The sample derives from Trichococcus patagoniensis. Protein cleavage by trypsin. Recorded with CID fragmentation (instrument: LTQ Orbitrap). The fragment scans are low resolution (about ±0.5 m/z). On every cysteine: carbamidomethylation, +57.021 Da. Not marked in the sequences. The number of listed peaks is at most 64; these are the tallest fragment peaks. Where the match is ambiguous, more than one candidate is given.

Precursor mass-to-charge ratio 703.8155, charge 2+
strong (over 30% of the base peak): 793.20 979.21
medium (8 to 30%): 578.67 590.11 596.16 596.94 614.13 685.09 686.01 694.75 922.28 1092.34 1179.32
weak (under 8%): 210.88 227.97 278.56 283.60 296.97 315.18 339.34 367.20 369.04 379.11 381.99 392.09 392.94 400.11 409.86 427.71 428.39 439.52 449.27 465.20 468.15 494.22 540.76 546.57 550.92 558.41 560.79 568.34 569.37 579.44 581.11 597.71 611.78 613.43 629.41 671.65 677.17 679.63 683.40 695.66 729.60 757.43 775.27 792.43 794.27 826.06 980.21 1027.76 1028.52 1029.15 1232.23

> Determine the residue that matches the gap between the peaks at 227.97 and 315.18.
A residue mass of 87.03, that of serine (S), matches the observed gap of 87.21.

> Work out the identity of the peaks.
227.97 is b2, 296.97 is b3-18, 315.18 is b3, 379.11 is y3, 400.11 is a4, 468.15 is b5-17, 494.22 is y4, 546.57 is y10^2+, 581.11 is y5, 590.11 is y11^2+, 596.16 is b6-18, 614.13 is b6, 694.75 is parent-18^2+, 793.20 is y7, 794.27 is y7 isotope, 922.28 is y8, 979.21 is y9, 980.21 is y9 isotope, 1092.34 is y10, 1179.32 is y11

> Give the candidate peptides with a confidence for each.
LNSIGEPDSDGM[Oxidation]R, almost certain

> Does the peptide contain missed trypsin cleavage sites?
No missed sites.

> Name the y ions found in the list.
y3, y4, y5, y7, y8, y9, y10 and y11.